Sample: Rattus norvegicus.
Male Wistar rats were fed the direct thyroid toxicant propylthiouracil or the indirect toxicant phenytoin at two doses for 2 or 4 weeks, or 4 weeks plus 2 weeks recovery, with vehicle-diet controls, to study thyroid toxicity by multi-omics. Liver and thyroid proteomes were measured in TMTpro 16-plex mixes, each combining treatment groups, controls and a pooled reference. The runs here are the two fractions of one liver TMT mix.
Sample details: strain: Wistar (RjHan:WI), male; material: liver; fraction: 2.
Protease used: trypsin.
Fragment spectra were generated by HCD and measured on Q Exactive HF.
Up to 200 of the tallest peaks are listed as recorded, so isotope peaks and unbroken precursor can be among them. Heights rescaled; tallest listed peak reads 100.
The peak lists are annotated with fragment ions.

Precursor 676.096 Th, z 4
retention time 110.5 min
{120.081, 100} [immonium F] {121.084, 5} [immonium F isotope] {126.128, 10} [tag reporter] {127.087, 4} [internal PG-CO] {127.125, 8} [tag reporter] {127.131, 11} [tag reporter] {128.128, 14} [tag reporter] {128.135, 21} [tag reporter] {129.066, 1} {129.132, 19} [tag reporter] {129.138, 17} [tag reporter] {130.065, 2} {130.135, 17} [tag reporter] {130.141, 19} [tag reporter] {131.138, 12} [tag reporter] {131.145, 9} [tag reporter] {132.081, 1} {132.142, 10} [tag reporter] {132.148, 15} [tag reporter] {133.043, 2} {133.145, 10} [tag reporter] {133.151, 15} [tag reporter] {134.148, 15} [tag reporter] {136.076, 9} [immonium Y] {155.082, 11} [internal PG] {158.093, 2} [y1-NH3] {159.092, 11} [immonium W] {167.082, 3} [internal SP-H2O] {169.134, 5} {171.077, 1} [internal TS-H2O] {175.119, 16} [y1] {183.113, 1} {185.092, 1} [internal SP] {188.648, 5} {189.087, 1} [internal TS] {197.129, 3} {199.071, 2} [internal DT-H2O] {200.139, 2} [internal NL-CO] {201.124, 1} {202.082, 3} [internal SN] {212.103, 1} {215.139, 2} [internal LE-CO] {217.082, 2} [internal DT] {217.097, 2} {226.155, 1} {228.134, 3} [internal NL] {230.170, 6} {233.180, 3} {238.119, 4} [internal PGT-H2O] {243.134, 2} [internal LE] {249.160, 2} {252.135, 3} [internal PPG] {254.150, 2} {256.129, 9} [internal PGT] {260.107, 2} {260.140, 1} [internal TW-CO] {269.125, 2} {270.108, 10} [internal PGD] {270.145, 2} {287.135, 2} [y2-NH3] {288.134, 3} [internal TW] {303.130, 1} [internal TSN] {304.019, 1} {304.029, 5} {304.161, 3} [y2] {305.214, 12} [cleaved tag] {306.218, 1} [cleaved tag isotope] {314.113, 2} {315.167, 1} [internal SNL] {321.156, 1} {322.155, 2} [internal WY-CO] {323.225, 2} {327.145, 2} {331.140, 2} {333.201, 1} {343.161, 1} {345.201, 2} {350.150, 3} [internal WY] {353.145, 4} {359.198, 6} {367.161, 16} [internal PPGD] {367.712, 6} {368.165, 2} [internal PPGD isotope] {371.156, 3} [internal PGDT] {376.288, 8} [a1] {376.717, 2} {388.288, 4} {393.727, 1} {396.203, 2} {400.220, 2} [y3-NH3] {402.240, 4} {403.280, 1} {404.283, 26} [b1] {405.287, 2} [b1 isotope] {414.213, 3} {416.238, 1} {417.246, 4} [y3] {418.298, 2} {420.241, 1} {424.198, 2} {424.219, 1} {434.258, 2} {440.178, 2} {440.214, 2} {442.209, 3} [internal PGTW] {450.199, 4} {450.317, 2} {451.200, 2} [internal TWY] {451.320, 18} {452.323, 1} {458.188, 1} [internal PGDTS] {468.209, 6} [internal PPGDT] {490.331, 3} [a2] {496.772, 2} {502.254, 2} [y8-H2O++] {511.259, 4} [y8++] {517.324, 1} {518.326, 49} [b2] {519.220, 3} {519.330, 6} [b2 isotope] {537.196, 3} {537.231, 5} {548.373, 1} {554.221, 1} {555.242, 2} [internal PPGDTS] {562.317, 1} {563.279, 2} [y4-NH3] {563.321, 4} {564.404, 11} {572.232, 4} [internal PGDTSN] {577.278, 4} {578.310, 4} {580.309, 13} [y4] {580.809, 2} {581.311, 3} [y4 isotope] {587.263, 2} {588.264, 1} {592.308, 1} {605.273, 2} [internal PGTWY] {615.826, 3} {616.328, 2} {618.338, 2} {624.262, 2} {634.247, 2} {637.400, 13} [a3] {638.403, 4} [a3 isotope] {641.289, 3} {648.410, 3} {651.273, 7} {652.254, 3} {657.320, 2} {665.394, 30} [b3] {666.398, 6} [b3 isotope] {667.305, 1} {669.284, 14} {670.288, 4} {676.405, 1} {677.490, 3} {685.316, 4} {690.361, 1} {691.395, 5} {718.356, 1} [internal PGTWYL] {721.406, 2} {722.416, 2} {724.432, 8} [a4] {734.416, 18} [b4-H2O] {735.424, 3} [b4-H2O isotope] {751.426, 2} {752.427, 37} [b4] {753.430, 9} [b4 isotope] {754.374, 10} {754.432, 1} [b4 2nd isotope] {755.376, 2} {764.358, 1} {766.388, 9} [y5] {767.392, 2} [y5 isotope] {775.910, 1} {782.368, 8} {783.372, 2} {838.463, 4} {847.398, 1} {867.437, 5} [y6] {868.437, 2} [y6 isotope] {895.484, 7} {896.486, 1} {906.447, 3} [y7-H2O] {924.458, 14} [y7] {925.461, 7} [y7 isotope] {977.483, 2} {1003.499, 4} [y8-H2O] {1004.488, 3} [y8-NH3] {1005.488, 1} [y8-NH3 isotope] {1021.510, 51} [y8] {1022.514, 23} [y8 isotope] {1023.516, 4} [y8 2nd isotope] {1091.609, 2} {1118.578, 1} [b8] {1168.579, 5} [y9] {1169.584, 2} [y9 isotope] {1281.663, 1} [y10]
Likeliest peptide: (+304.21)-VNFSPPGDTSNLFPGTWYLER
Conf.: confident
Intensity explained: 76%; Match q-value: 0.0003; Taxon: Rattus norvegicus; Precursor neutral mass: 2700.355 Da; Residues whose order the peaks leave open: P5-D8, T9-N11